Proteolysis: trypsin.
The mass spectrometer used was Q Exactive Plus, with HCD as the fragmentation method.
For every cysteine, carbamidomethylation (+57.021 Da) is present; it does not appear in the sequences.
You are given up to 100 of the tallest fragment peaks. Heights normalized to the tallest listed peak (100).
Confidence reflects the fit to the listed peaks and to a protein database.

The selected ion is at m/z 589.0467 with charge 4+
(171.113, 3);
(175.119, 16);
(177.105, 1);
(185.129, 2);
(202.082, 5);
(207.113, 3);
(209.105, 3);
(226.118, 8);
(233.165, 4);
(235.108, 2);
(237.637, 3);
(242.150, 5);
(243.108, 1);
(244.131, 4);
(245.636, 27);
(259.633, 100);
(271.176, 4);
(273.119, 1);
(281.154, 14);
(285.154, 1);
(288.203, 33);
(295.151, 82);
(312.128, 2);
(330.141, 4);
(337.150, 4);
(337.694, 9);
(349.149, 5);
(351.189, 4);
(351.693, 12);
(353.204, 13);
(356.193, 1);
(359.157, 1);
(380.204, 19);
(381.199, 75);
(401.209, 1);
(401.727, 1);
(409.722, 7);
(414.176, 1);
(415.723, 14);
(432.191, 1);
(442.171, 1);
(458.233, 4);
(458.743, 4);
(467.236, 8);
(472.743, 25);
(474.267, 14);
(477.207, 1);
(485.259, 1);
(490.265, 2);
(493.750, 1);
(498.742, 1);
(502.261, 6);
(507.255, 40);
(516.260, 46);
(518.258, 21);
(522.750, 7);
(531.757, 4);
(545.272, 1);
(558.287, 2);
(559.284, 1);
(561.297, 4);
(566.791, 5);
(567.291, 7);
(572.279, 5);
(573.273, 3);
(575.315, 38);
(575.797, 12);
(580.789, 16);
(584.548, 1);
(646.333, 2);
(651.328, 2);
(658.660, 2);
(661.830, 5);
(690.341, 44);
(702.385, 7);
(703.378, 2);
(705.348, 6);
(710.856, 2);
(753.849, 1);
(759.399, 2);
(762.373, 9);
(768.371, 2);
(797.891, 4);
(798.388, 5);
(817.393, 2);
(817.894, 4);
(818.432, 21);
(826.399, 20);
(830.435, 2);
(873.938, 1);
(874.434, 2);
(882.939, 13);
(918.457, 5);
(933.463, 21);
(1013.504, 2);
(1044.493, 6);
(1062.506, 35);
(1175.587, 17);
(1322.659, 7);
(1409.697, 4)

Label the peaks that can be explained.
{"internal-LG": 171.113, "y1": 175.119, "internal-AL": 185.129, "internal-NS": 202.082, "internal-SF-CO": 207.113, "internal-HA": 209.105, "internal-SF": 235.108, "y4^2": 237.637, "internal-ALG": 242.150, "internal-GAN": 243.108, "internal-DK": 244.131, "b4^2": 259.633, "y2-NH3": 271.176, "internal-ANS": 273.119, "y2": 288.203, "b5^2": 295.151, "internal-GANS": 330.141, "internal-NSF": 349.149, "b6^2": 351.693, "a3": 353.204, "internal-LGAN": 356.193, "internal-DKD": 359.157, "b7^2": 380.204, "b3": 381.199, "y7-NH3^2": 401.209, "y7^2": 409.722, "b8^2": 415.723, "y8-H2O^2": 458.233, "y8^2": 467.236, "b9^2": 472.743, "y4": 474.267, "a4": 490.265, "b10-H2O^2": 507.255, "b10^2": 516.260, "b4": 518.258, "y9-H2O^2": 522.750, "y9^2": 531.757, "y5-NH3": 558.287, "y5": 575.315, "b11-H2O^2": 580.789, "precursor-H2O^4": 584.548, "b12^2": 646.333, "y11^2": 661.830, "y6": 690.341, "b6": 702.385, "y12^2": 705.348, "b13^2": 710.856, "b7": 759.399, "y13^2": 762.373, "b14^2": 768.371, "y14^2": 797.891, "y14^2 iso1": 798.388, "y15-H2O^2": 817.393, "y15-NH3^2": 817.894, "y7": 818.432, "y15^2": 826.399, "b8": 830.435, "y16-H2O^2": 873.938, "y16-NH3^2": 874.434, "y16^2": 882.939, "y17^2": 918.457, "y8": 933.463, "b10-H2O": 1013.504, "y9-H2O": 1044.493, "y9": 1062.506, "y10": 1175.587, "y11": 1322.659, "y12": 1409.697}

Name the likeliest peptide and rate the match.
{"RSHHALGANSFIEDKDTGELR": "99%"}

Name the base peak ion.
The signal at m/z 259.633 corresponds to b4^2, namely the first 4 residues (RSHH), charge 2+.

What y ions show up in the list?
y1, y2, y4, y5, y6, y7, y8, y9, y10, y11, y12, y13, y14, y15, y16 and y17.